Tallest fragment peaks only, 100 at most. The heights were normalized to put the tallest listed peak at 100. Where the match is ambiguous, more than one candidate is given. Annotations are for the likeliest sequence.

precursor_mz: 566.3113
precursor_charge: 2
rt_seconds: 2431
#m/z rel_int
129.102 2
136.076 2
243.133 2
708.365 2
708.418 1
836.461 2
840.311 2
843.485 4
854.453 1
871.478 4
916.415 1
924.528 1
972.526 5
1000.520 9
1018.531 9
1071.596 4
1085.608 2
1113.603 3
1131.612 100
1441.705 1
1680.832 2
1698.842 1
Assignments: 708.365 = y5; 836.461 = y6; 708.418 = b6; 871.478 = b7; 1000.520 = b8; 243.133 = y2-H2O; 854.453 = b7-NH3; 843.485 = a7; 972.526 = a8; 1131.612 = p; 136.076 = immonium Y
Sequence: [Gln->pyro-Glu]-QALKRQYEL, 90%
Modifications: cyclisation to pyroglutamate on the N-terminus | Chemical formula: C51H82N14O15 | Theoretical neutral mass: 1130.6084 Da | Error: -0.3 ppm | Share of listed intensity explained: 82% | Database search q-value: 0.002 | Protein: Sperm-associated antigen 1 (SPAG1, Q07617) | Neutral mass: 1130.608 Da

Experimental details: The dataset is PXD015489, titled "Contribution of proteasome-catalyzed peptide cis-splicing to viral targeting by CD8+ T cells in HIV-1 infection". organism=Homo sapiens. Recorded for this sample: strain: C8166; material: T cell line cells; treatment: uninfected; extract: HLA class I-bound peptides (W6/32 immunoprecipitation). A protease was not used on the sample before the peptides were measured. Measurements were performed with Orbitrap Fusion Lumos as the instrument.